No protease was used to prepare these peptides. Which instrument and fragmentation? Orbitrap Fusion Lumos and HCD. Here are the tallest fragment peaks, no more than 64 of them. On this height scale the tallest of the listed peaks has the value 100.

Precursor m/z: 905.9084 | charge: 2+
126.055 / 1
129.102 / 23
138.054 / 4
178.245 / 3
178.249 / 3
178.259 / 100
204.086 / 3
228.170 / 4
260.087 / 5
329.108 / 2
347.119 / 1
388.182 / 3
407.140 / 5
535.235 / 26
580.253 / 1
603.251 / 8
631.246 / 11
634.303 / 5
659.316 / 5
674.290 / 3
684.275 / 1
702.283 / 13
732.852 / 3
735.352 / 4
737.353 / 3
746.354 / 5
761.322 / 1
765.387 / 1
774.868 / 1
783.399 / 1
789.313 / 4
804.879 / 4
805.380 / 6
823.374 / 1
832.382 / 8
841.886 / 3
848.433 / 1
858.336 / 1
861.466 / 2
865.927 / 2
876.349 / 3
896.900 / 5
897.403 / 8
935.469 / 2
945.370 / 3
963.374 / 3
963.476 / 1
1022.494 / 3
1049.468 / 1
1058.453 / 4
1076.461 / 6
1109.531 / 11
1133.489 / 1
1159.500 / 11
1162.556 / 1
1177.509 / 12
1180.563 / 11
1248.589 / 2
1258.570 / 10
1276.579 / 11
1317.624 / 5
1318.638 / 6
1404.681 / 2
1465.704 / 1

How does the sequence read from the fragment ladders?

Precursor (2+) at m/z 905.9084: neutral mass 1809.802 Da.

y series, read from the C-terminus, starting from water plus a proton (19.018):
y? 407.140: +388.122 = an open gap
y? 535.235: +128.095 = K
y? 634.303: +99.068 = V
y? 735.352: +101.049 = T
y? 848.433: +113.081 = L/I
y? 935.469: +87.036 = S
y? 1022.494: +87.025 = S
y? 1109.531: +87.037 = S
y? 1180.563: +71.032 = A
y? 1317.624: +137.061 = H
Between the last y ion and the whole peptide (MH+): 493.19 = an open gap

From a start of one proton (1.007), the b ions read from the N-terminal end:
b? 260.087: +259.080 = a mass that would fit M + Q
b? 347.119: +87.032 = S
b? 631.246: +284.127 = a mass that would fit F + H
b? 702.283: +71.037 = A
b? 789.313: +87.030 = S
b? 876.349: +87.036 = S
b? 963.374: +87.025 = S
b? 1076.461: +113.087 = L/I
b? 1177.509: +101.048 = T
b? 1276.579: +99.070 = V
b? 1404.681: +128.102 = K
Step from the final b ion to the whole peptide (MH+ - H2O): 388.12 = an open gap

Joining the ladders at b 347.119 and y 1317.624: 147.07 = F

Partial sequence: (259.080 Da)SFHASSSLTVK(388.122 Da). Read L as L or I.

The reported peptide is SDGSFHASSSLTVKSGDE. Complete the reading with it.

SDG weighs 259.080, for the gap of 259.080.
SGDE weighs 388.123, for the gap of 388.122.
Calculated mass 1809.802 Da; observed 1809.802 Da.

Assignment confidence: firm
Fragment assignments: 407.140 y4, 535.235 y5 +K, 634.303 y6 +V, 735.352 y7 +T, 848.433 y8 +L, 935.469 y9 +S, 1022.494 y10 +S, 1109.531 y11 +S, 1180.563 y12 +A, 1317.624 y13 +H, 659.316 y13++, 732.852 y14++ +F, 804.879 y16++ +GS, 260.087 b3 +SDG, 347.119 b4 +S, 631.246 b6 +FH, 702.283 b7 +A, 789.313 b8 +S, 876.349 b9 +S, 963.374 b10 +S, 1076.461 b11 +L, 1177.509 b12 +T, 1276.579 b13 +V, 1404.681 b14 +K, 746.354 b15++ +S, 774.868 b16++ +G, 832.382 b17++ +D, 1162.556 y12-H2O, 329.108 b4-H2O, 684.275 b7-H2O, 858.336 b9-H2O, 945.370 b10-H2O, 1058.453 b11-H2O, 1159.500 b12-H2O, 580.253 b12-H2O++, 1258.570 b13-H2O, 737.353 b15-H2O++, 823.374 b17-H2O++, 603.251 a6, 674.290 a7, 761.322 a8, 1248.589 a13, 896.900 parent-H2O++, 228.170 internal VK, 388.182 internal KSGD, 805.380 y16++ 13C, 897.403 parent-H2O++ 13C, 1318.638 y13 13C